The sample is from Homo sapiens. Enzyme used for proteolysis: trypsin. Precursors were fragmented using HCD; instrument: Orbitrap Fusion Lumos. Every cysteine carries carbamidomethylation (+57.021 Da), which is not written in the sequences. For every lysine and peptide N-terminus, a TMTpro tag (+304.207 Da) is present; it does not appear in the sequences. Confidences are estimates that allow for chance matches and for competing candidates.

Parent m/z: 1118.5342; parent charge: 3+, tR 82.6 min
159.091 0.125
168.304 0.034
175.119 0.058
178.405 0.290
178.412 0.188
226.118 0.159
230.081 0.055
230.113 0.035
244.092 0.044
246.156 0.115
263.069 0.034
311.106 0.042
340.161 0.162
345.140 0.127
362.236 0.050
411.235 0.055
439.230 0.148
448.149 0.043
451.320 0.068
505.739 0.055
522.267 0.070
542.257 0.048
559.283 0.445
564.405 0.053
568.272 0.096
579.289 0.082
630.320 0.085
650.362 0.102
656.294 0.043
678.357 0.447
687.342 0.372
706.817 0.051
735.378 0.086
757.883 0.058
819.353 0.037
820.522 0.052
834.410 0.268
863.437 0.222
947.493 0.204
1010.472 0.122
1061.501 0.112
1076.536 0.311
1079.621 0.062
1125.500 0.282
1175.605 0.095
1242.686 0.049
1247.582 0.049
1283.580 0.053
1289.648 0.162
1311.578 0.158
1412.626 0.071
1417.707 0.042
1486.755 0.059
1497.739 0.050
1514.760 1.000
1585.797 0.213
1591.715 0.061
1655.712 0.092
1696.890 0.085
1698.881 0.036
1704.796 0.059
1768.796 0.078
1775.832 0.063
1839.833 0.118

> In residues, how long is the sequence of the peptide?
The peptide is 28 residues long.

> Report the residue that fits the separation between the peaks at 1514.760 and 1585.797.
The residue matching the gap of 71.037 is alanine (A), residue mass 71.037.

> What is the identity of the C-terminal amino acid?
R, that is, arginine.

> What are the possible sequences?
GCGVGQM(+15.99)DWTQDLAPQNVELFGAPSEAR
Assignment confidence: confident
Competing matches: none found

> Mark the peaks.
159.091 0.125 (Imm-W)
168.304 0.034 (n/a)
175.119 0.058 (y1)
178.405 0.290 (n/a)
178.412 0.188 (n/a)
226.118 0.159 (internal PQ)
230.081 0.055 (n/a)
230.113 0.035 (internal TQ)
244.092 0.044 (internal QD)
246.156 0.115 (y2)
263.069 0.034 (internal M(+15.99)D)
311.106 0.042 (n/a)
340.161 0.162 (internal PQN)
345.140 0.127 (internal TQD)
362.236 0.050 (b1)
411.235 0.055 (n/a)
439.230 0.148 (internal PQNV)
448.149 0.043 (internal GQM(+15.99)D)
451.320 0.068 (n/a)
505.739 0.055 (n/a)
522.267 0.070 (b2)
542.257 0.048 (y5-17)
559.283 0.445 (y5)
564.405 0.053 (n/a)
568.272 0.096 (internal PQNVE)
579.289 0.082 (b3)
630.320 0.085 (y6)
650.362 0.102 (a4)
656.294 0.043 (n/a)
678.357 0.447 (b4)
687.342 0.372 (y7)
706.817 0.051 (n/a)
735.378 0.086 (b5)
757.883 0.058 (y14^2)
819.353 0.037 (n/a)
820.522 0.052 (n/a)
834.410 0.268 (y8)
863.437 0.222 (b6)
947.493 0.204 (y9)
1010.472 0.122 (b7)
1061.501 0.112 (b8-64)
1076.536 0.311 (y10)
1079.621 0.062 (n/a)
1125.500 0.282 (b8)
1175.605 0.095 (y11)
1242.686 0.049 (n/a)
1247.582 0.049 (b9-64)
1283.580 0.053 (a9)
1289.648 0.162 (y12)
1311.578 0.158 (b9)
1412.626 0.071 (b10)
1417.707 0.042 (y13)
1486.755 0.059 (n/a)
1497.739 0.050 (y14-17)
1514.760 1.000 (y14)
1585.797 0.213 (y15)
1591.715 0.061 (b12-64)
1655.712 0.092 (b12)
1696.890 0.085 (n/a)
1698.881 0.036 (y16)
1704.796 0.059 (b13-64)
1768.796 0.078 (b13)
1775.832 0.063 (b14-64)
1839.833 0.118 (b14)